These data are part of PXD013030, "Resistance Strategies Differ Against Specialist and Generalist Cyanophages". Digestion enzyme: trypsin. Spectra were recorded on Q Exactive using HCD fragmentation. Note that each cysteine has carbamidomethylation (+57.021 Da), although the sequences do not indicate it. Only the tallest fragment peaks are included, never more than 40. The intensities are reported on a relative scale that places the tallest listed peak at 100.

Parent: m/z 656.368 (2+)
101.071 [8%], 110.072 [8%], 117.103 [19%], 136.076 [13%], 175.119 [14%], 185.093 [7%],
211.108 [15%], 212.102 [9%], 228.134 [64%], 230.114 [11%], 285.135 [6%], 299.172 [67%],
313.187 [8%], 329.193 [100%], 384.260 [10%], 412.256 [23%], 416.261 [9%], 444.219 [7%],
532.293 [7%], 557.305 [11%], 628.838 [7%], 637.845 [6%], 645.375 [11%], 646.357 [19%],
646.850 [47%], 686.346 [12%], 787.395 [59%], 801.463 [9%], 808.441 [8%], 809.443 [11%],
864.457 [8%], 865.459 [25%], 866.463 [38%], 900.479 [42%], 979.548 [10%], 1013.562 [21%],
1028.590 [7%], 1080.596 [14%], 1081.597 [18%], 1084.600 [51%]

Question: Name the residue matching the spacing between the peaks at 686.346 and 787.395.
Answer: Observed 101.049, residue mass 101.048, matched to threonine (T).

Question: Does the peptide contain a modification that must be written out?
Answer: Nope.

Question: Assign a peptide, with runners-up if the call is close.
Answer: VQALITELDPGR
P(correct): 99%

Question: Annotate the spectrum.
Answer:
m/z 329.19: y3
m/z 299.17: b3
m/z 228.13: b2
m/z 787.40: y7
m/z 1084.60: y10
m/z 900.48: y8
m/z 412.26: b4
m/z 1013.56: y9
m/z 1081.60: b10 isotope
m/z 211.11: b2-NH3
m/z 1080.60: b10
m/z 175.12: y1
m/z 686.35: y6
m/z 557.31: y5
m/z 384.26: a4
m/z 313.19: internal QAL
m/z 101.07: immonium Q
m/z 444.22: y4

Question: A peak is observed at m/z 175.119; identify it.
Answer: The ion y1 gives the peak at m/z 175.119; it corresponds to the last residue (R), charge 1+.

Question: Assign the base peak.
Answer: The ion at m/z 329.193 is y3, corresponding to the last 3 residues (PGR), charge 1+.